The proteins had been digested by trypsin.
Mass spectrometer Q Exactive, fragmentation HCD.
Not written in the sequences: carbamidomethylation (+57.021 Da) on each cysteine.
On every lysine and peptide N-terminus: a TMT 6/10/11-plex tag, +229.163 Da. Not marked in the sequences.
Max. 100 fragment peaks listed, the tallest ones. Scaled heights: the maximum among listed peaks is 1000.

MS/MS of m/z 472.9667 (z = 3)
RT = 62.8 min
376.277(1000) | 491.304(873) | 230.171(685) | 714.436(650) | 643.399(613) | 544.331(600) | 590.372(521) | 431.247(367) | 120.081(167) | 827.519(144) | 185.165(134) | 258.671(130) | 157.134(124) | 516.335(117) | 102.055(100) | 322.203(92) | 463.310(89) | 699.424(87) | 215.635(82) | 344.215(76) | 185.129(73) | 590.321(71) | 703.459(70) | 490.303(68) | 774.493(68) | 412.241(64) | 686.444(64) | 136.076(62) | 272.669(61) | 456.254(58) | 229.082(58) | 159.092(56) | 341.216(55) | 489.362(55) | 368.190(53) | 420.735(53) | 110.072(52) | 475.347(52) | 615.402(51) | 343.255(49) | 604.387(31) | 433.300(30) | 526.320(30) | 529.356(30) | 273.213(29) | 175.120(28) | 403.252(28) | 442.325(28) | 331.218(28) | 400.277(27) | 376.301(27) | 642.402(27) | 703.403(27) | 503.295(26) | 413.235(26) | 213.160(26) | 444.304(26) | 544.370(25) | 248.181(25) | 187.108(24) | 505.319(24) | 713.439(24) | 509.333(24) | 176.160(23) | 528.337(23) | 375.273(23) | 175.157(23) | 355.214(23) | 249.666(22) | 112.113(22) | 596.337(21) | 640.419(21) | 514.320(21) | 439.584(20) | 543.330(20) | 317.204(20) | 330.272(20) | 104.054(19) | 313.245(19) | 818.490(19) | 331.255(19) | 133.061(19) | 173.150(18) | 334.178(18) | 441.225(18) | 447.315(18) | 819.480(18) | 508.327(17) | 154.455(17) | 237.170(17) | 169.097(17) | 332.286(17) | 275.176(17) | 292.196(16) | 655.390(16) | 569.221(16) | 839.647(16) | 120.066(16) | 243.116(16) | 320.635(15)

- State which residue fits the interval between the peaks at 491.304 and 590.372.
  Observed difference: 99.068. Matching residue: valine (V). Residue mass: 99.068.

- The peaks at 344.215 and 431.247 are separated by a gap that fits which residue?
  Gap of 87.032 observed, consistent with residue mass 87.032 for serine (S).

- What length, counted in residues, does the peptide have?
  Residues: 9.

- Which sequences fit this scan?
  NSIVALVDK
Estimated probability: 99%

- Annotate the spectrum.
  157.134: internal AL-CO | 185.129: internal AL | 185.165: internal IV-CO | 213.160: internal IV | 230.171: tag ion | 344.215: b1 | 376.277: y1 | 403.252: a2 | 413.235: b2-H2O | 431.247: b2 | 491.304: y2 | 516.335: a3 | 526.320: b3-H2O | 528.337: y8-H2O^2 | 544.331: b3 | 590.372: y3 | 615.402: a4 | 643.399: b4 | 686.444: a5 | 703.459: y4 | 714.436: b5 | 774.493: y5 | 827.519: b6

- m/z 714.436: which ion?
  The ion observed at m/z 714.436 is b5. It represents the first 5 residues (NSIVA), charge 1+.